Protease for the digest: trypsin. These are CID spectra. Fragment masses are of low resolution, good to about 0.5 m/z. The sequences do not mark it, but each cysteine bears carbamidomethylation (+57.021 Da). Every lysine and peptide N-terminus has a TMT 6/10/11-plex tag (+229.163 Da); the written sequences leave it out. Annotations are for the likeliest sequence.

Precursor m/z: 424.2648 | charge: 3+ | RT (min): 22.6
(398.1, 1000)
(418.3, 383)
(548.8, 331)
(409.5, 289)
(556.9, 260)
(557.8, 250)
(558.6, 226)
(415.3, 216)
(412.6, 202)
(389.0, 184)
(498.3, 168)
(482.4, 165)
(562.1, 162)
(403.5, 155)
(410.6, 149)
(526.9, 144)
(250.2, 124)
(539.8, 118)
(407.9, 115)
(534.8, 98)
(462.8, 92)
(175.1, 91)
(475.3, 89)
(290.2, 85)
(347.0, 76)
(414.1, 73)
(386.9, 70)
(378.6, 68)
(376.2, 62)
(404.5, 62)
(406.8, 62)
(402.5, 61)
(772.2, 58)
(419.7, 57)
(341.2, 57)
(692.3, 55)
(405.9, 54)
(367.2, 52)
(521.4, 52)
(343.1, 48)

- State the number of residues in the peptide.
  The peptide is 9 residues long.

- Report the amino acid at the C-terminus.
  R (arginine).

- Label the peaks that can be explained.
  {"175.1": "y1+", "250.2": "b2++", "343.1": "b1+", "347.0": "y3+", "386.9": "y7++", "418.3": "parent-H2O+++", "462.8": "b6++", "475.3": "y4+", "498.3": "b7++", "539.8": "b8-H2O++", "548.8": "b8++", "562.1": "y5+", "772.2": "y7+"}

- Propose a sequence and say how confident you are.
  IRPLSQATR [0.99]

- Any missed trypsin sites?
  None.

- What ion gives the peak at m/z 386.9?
  m/z 386.9 is identified as y7++, representing the last 7 residues (PLSQATR), charge 2+.

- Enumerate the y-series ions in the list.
  y1, y3, y4, y5 and y7.